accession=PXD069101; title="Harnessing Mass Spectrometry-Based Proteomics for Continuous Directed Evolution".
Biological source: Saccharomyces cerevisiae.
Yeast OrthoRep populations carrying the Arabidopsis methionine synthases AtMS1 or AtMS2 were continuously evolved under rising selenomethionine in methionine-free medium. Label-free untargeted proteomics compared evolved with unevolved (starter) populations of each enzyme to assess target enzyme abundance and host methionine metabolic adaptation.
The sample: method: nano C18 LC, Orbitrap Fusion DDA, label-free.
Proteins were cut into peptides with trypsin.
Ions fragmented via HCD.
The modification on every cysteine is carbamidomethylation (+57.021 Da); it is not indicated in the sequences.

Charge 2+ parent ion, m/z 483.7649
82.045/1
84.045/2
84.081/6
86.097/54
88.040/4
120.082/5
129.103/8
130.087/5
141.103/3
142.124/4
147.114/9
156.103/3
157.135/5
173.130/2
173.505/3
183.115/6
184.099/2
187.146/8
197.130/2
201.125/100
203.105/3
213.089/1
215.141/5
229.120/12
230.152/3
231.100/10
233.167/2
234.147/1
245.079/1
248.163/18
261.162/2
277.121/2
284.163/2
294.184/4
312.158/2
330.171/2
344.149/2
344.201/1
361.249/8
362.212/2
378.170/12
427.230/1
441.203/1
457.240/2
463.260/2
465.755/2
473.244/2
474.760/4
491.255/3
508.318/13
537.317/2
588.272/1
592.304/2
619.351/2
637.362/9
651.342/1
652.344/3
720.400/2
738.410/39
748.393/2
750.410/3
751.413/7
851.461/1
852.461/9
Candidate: DLTEFLTK, 0.99
Mods: none; Formula: C44H71N9O15; Mass error: +8.6 ppm; Bond coverage: 6 of 7; From protein: Phosphatidylethanolamine N-methyltransferase (CHO2, P05374); Species: Saccharomyces cerevisiae; Stretches of unproven order: D1-L2
Ions assigned: {"201.125": "a2", "86.097": "L/I immonium", "738.410": "y6", "248.163": "y2", "508.318": "y4", "378.170": "internal TEF", "229.120": "b2", "231.100": "internal TE", "147.114": "y1", "637.362": "y5", "361.249": "y3", "129.103": "y1-H2O", "187.146": "internal LT-CO", "84.081": "K-NH3 immonium", "215.141": "internal LT", "120.082": "F immonium", "130.087": "y1-NH3", "474.760": "precursor-H2O²⁺", "88.040": "a1", "230.152": "y2-H2O", "491.255": "internal LTEF", "203.105": "internal TE-CO", "720.400": "y6-H2O", "619.351": "y5-H2O", "233.167": "internal FL-CO", "277.121": "internal EF", "312.158": "b3-H2O", "362.212": "internal FLT", "261.162": "internal FL", "84.045": "E-H2O immonium", "330.171": "b3", "197.130": "internal LT-H2O", "344.201": "internal FLT-H2O", "588.272": "b5-H2O", "441.203": "b4-H2O", "213.089": "internal TE-H2O"}